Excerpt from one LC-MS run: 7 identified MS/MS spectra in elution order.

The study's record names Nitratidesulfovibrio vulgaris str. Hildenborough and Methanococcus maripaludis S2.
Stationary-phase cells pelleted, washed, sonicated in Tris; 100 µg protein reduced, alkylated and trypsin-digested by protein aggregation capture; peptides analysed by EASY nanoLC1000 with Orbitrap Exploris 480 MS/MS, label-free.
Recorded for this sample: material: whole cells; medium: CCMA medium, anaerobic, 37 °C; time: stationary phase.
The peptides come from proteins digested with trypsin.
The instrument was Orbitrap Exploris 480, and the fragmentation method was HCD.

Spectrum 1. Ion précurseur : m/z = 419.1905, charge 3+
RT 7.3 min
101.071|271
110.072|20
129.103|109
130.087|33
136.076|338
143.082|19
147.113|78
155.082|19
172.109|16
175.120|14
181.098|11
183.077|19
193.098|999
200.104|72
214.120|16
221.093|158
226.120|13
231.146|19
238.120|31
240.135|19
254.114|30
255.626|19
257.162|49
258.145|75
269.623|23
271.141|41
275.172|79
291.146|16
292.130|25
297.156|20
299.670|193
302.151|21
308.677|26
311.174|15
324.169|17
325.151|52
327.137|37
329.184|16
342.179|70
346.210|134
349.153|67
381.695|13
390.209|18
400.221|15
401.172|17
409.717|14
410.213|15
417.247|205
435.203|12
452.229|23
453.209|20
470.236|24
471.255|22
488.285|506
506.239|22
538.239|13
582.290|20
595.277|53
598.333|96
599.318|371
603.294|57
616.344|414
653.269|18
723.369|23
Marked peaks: 175.120 is y1 +R | 435.203 is y3 +ME | 506.239 is y4 +A | 603.294 is y5 +P | 302.151 is y5^2+ | 538.239 is b4 | 269.623 is b4^2+ | 653.269 is b5 +D | 327.137 is b5^2+ | 110.072 is immonium H
Proposed sequence: RDEHDPAMER
Posterior probability: 90%
PTMs: none
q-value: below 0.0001
Taxon: Nitratidesulfovibrio vulgaris
Neutral mass: 1254.550 Da

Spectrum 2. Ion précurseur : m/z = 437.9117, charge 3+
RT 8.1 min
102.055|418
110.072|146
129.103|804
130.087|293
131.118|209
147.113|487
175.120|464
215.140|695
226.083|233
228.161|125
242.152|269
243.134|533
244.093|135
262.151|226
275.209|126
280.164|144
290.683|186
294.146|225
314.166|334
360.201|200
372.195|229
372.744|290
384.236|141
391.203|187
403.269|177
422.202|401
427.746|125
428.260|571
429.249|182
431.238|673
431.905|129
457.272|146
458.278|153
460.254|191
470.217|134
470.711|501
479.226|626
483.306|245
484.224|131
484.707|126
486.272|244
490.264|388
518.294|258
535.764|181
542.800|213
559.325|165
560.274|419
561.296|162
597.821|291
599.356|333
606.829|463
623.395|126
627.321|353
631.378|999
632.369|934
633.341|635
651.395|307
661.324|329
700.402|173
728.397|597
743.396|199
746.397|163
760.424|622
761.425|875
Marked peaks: 175.120 is y1 +R | 360.201 is y3 +QG | 431.238 is y4 +A | 560.274 is y5 +E | 661.324 is y6 +T | 542.800 is y10^2+ | 606.829 is y11^2+ +Q | 384.236 is b3 +VQR | 483.306 is b4 +V | 242.152 is b4^2+ | 290.683 is b5^2+ +P | 651.395 is b6 +A | 597.821 is y11-H2O^2+ | 431.905 is p-H2O^3+ | 102.055 is immonium E
Proposed sequence: VQRVPATEAQGR
Posterior probability: 99%
PTMs: none
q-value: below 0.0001
Taxon: Nitratidesulfovibrio vulgaris
Neutral mass: 1310.713 Da

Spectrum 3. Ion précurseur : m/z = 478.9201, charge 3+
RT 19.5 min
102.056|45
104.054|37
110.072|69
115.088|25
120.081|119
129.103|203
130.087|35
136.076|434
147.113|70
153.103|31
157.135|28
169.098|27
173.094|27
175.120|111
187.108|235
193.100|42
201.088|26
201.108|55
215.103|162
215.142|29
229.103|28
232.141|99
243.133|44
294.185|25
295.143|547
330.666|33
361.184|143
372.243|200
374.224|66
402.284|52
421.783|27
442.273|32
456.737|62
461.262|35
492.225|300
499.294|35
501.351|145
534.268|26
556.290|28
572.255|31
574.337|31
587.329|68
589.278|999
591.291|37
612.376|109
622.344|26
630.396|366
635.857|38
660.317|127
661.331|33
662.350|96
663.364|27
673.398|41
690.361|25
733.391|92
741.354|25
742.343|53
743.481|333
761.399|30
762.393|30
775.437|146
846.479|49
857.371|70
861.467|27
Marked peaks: 175.120 is y1 +R | 232.141 is y2 +G | 361.184 is y3 +E | 492.225 is y4 +M | 589.278 is y5 +P | 295.143 is y5^2+ | 660.317 is y6 +A | 330.666 is y6^2+ | 661.331 is y12^2+ | 612.376 is b6 | 775.437 is b7 +Y | 846.479 is b8 +A | 572.255 is y5-NH3 | 169.098 is internal AP | 173.094 is internal EA-CO | 201.088 is internal EA | 201.108 is internal PM-CO | 229.103 is internal PM | 102.056 is immonium E | 104.054 is immonium M | 136.076 is immonium Y
Proposed sequence: LKEAIGYAPMEGR
Posterior probability: 99%
PTMs: none
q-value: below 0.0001
Taxon: Nitratidesulfovibrio vulgaris
Neutral mass: 1433.738 Da

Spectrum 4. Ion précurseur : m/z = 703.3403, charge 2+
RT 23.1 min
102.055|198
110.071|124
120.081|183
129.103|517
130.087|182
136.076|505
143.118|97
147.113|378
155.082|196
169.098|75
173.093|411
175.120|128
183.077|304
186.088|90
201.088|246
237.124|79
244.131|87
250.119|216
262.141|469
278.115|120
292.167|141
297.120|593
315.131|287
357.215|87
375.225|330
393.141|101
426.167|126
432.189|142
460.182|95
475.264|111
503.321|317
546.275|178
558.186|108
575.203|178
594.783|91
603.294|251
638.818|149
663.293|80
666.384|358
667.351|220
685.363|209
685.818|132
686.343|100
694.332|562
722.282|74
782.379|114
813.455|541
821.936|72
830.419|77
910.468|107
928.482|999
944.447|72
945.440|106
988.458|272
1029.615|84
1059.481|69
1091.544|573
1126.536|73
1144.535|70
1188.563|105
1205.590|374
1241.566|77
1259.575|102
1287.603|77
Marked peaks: 147.113 is y1 +K | 262.141 is y2 +D | 375.225 is y3 +I | 503.321 is y4 +K | 666.384 is y5 +Y | 813.455 is y6 +F | 928.482 is y7 +D | 1091.544 is y8 +Y | 546.275 is y8^2+ | 1205.590 is y9 +N | 603.294 is y9^2+ | 638.818 is y10^2+ +A | 201.088 is b2 +EA | 315.131 is b3 +N | 1144.535 is b9 | 129.103 is y1-H2O | 130.087 is y1-NH3 | 244.131 is y2-H2O | 357.215 is y3-H2O | 910.468 is y7-H2O | 1188.563 is y9-NH3 | 594.783 is y9-NH3^2+ | 183.077 is b2-H2O | 297.120 is b3-H2O | 460.182 is b4-H2O | 722.282 is b6-H2O | 102.055 is a1 | 173.093 is a2 | 694.332 is p-H2O^2+ | 186.088 is internal AN | 250.119 is internal NY-CO | 278.115 is internal NY | 292.167 is internal YK | 393.141 is internal NYD | 426.167 is internal YDF | 120.081 is immonium F | 136.076 is immonium Y
Proposed sequence: EANYDFYKIDK
Posterior probability: 99%
PTMs: none
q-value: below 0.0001
Taxon: Methanococcus maripaludis
Neutral mass: 1404.666 Da

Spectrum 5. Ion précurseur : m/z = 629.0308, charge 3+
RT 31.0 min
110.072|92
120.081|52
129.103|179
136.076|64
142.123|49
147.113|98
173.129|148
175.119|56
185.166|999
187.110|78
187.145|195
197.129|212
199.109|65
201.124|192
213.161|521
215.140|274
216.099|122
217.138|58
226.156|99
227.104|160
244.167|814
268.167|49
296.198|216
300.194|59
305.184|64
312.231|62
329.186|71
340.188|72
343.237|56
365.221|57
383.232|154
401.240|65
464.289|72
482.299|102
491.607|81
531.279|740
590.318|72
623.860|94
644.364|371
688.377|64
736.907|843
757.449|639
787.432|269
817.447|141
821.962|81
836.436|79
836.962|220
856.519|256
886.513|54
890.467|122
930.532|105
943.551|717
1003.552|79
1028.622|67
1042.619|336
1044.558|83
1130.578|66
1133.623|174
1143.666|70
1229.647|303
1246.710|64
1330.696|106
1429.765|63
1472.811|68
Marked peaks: 147.113 is y1 +K | 244.167 is y2 +P | 343.237 is y3 +V | 1133.623 is y10 | 1246.710 is y11 +I | 623.860 is y11^2+ | 688.377 is y12^2+ +E | 1472.811 is y13 +P | 736.907 is y13^2+ | 787.432 is y14^2+ +T | 836.962 is y15^2+ +V | 213.161 is b2 +LV | 312.231 is b3 +V | 1429.765 is b13 | 129.103 is y1-H2O | 226.156 is y2-H2O | 930.532 is y8-NH3 | 185.166 is a2 | 300.194 is internal VVT | 329.186 is internal EAK | 340.188 is internal PEI | 136.076 is immonium Y
Proposed sequence: LVVTPEIGEAKEYLVPK
Posterior probability: 99%
PTMs: none
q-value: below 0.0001
Taxon: Nitratidesulfovibrio vulgaris
Neutral mass: 1884.071 Da

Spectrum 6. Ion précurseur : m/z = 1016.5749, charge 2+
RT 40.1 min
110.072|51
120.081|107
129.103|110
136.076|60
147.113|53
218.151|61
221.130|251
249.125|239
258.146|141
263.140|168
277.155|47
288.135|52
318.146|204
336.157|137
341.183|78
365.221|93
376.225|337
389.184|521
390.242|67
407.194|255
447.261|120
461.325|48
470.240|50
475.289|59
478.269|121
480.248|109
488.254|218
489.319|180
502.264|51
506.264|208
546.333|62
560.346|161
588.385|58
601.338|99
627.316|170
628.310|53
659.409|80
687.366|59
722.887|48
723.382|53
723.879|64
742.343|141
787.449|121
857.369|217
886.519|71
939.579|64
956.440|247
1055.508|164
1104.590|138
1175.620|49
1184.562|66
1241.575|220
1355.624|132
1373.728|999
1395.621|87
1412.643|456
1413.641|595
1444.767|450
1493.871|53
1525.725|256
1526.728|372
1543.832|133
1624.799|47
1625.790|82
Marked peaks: 787.449 is y8 | 886.519 is y9 +V | 1104.590 is y11 +SM | 1175.620 is y12 +A | 687.366 is y14^2+ +PT | 1444.767 is y15 +A | 722.887 is y15^2+ | 1543.832 is y16 +V | 263.140 is b2 +VY | 376.225 is b3 +L | 588.385 is b5 +LV | 659.409 is b6 +A | 258.146 is internal ISG | 341.183 is internal APTA | 390.242 is internal YLL | 136.076 is immonium Y
Proposed sequence: VYLLVAPTASMVGAVQISGR
Posterior probability: 99%
PTMs: none
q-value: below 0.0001
Taxon: Methanococcus maripaludis
Neutral mass: 2031.135 Da
Likely interfering peptide: TFSAVLGNGEVVDDFDFAK, charge 2, m/z 1015.99; its peaks: 147.113 is y1 | 218.151 is y2 | 249.125 is b2 | 336.157 is b3 | 365.221 is y3 | 407.194 is b4 | 480.248 is y4 | 506.264 is b5 | 627.316 is y5 | 742.343 is y6 | 857.369 is y7 | 956.440 is y8 | 1055.508 is y9 | 1241.575 is y11 | 1355.624 is y12 | 1412.643 is y13 | 1525.725 is y14 | 1624.799 is y15

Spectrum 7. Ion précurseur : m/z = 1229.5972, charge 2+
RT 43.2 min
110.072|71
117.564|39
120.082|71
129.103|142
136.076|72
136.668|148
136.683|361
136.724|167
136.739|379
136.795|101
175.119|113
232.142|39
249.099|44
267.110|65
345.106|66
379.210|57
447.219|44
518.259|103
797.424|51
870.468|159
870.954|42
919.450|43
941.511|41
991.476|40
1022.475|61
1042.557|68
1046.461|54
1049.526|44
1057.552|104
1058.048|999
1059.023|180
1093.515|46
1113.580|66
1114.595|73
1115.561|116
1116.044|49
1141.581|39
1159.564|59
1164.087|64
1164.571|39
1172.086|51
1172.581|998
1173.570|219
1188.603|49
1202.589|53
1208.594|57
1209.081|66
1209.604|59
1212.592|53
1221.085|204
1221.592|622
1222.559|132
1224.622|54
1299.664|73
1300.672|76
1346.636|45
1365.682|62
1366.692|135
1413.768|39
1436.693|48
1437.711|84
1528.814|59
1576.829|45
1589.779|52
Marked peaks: 175.119 is y1 +R | 232.142 is y2 +G | 379.210 is y3 +F | 1365.682 is y13 | 1436.693 is y14 +A | 1057.552 is y19^2+ | 1172.086 is y21^2+ +ND | 345.106 is b3 +DND | 1022.475 is b8 | 1093.515 is b9 +A | 1221.085 is p-NH3^2+ | 120.082 is immonium F | 136.076 is immonium Y
Proposed sequence: DNDFLNFRAPAGQGWGYAVFGR
Posterior probability: 90%
PTMs: none
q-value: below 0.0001
Taxon: Nitratidesulfovibrio vulgaris
Neutral mass: 2457.180 Da